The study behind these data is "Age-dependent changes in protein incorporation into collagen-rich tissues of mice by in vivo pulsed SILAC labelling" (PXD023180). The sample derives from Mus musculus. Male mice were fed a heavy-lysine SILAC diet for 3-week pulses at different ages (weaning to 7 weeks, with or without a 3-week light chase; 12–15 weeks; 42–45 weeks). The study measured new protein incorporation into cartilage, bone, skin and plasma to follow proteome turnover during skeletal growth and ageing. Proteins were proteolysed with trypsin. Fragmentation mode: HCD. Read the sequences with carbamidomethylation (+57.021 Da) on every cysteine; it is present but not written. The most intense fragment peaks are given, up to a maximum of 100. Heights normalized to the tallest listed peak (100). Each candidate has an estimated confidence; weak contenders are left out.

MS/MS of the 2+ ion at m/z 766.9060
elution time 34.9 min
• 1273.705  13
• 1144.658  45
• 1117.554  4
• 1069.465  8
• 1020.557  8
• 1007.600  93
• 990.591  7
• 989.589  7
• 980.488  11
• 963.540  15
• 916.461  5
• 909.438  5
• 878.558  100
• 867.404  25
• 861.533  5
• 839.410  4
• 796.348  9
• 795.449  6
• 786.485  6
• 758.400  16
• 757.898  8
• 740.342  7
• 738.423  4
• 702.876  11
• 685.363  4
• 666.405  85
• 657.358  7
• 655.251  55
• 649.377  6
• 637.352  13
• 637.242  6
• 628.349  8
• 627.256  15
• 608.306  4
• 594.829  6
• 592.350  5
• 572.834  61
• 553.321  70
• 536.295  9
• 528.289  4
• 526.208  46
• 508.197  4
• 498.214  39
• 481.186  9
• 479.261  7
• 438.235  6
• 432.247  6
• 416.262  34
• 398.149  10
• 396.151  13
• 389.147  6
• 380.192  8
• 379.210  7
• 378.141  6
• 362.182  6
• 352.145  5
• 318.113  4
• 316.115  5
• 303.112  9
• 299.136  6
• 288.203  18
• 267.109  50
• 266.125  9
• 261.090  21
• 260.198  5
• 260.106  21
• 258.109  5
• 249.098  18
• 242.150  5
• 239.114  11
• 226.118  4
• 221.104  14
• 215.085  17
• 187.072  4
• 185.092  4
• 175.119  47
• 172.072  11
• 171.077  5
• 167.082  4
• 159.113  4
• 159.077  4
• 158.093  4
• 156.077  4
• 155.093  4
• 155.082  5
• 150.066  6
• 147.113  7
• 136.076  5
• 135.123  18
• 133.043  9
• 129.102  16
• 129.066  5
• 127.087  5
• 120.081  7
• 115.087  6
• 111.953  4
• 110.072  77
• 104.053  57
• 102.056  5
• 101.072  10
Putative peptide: GAMEHELVLHQLR
Estimated confidence: 99%
Mods: none
Calculated monoisotopic mass: 1531.7929 Da
Precursor error: +2.9 ppm
Matched intensity: 78%
Bonds covered: 10 of 12
Cleavage: one end was not made by the enzyme
Residues the ladder does not order: G1-A2, L7-V8
Ions assigned:
y7	878.558
y8	1007.600
y5	666.405
Imm-H	110.072
y4	553.321
y9++	572.834
Imm-M	104.053
b6	655.251
int. EH	267.109
y1	175.119
b5	526.208
y9	1144.658
a5	498.214
y3	416.262
b8	867.404
b3	260.106
int. ME	261.090
int. EH-H2O	249.098
y2	288.203
a6	627.256
y10++	637.352
int. EHE	396.151
y10	1273.705
int. EH-CO	239.114
b9	980.488
y11++	702.876
a2	101.072
int. MEH	398.149
int. HQ	266.125
y4-NH3	536.295
y10-H2O++	628.349
int. HEL	380.192
p-H2O++	757.898
int. HELV	479.261
y8-H2O 13C	990.591
int. LHQ	379.210
y8-H2O	989.589
y5-NH3	649.377
int. HEL-H2O	362.182
b6-H2O	637.242
b4	389.147
int. EHE-H2O	378.141
y7-NH3	861.533
int. QL	242.150
b2	129.066
Imm-E	102.056
b10	1117.554
a8	839.410
y1-NH3	158.093
b5-H2O	508.197